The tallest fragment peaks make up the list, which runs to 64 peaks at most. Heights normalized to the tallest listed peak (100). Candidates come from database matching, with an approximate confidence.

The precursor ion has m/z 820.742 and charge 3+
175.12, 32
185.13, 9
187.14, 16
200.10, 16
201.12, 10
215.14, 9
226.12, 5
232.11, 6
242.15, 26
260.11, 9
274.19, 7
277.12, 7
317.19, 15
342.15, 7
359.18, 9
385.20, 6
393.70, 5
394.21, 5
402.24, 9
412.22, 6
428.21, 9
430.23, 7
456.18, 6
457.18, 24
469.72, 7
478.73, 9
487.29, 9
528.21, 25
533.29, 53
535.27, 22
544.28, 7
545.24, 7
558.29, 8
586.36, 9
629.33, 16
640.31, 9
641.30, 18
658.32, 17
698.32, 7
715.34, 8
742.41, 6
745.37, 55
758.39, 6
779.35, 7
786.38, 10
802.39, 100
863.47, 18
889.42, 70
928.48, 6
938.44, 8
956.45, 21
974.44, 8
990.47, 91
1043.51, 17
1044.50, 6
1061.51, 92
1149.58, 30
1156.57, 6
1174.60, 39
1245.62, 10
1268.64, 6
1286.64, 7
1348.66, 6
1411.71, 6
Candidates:
1. QMVDAIGASTLQAIATSGPDMQVR, very high
Modifications: none
Elemental formula: C102H174N30O36S2
Calculated mass: 2459.2148 Da
Bonds covered: 18 of 23
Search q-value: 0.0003
Precursor neutral mass: 2459.204 Da
Order not fixed by the main ion series: Q1-M2, D4-A5, S9-T10, L11-Q12, P19-D20
Assignments:
175.12, 32 y1
185.13, 9 int AI
187.14, 16 int TL-CO
200.10, 16 int QA
201.12, 10 unknown
215.14, 9 int TL
226.12, 5 unknown
232.11, 6 a2
242.15, 26 int LQ
260.11, 9 b2
274.19, 7 y2
277.12, 7 unknown
317.19, 15 unknown
342.15, 7 b3-NH3
359.18, 9 b3
385.20, 6 unknown
393.70, 5 unknown
394.21, 5 unknown
402.24, 9 y3
412.22, 6 unknown
428.21, 9 unknown
430.23, 7 int STLQ
456.18, 6 b4-H2O
457.18, 24 b4-NH3
469.72, 7 unknown
478.73, 9 unknown
487.29, 9 unknown
528.21, 25 b5-NH3
533.29, 53 y4
535.27, 22 unknown
544.28, 7 unknown
545.24, 7 b5
558.29, 8 unknown
586.36, 9 unknown
629.33, 16 unknown
640.31, 9 b6-H2O
641.30, 18 b6-NH3
658.32, 17 b6
698.32, 7 b7-NH3
715.34, 8 b7
742.41, 6 unknown
745.37, 55 y6
758.39, 6 a8
779.35, 7 unknown
786.38, 10 b8
802.39, 100 y7
863.47, 18 unknown
889.42, 70 y8
928.48, 6 unknown
938.44, 8 unknown
956.45, 21 b10-H2O
974.44, 8 b10
990.47, 91 y9
1043.51, 17 y10-H2O
1044.50, 6 y10-NH3
1061.51, 92 y10
1149.58, 30 unknown
1156.57, 6 y11-H2O
1174.60, 39 y11
1245.62, 10 y12
1268.64, 6 b13-H2O
1286.64, 7 b13
1348.66, 6 unknown
1411.71, 6 unknown

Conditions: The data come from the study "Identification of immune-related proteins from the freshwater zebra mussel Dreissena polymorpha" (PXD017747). The material is from Dreissena polymorpha. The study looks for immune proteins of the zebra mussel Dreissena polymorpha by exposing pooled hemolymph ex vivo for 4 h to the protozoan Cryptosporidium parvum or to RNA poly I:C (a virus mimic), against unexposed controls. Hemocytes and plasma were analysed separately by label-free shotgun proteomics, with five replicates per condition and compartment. Hemolymph centrifuged into hemocytes (Tri-reagent extraction) and plasma (acetone precipitation); short SDS-PAGE migration, single band, trypsin digestion; nanoLC C18 90 min gradient, Q Exactive HF data-dependent Top20, spectral counting. The peptides result from digestion with trypsin. Recorded on Q Exactive HF.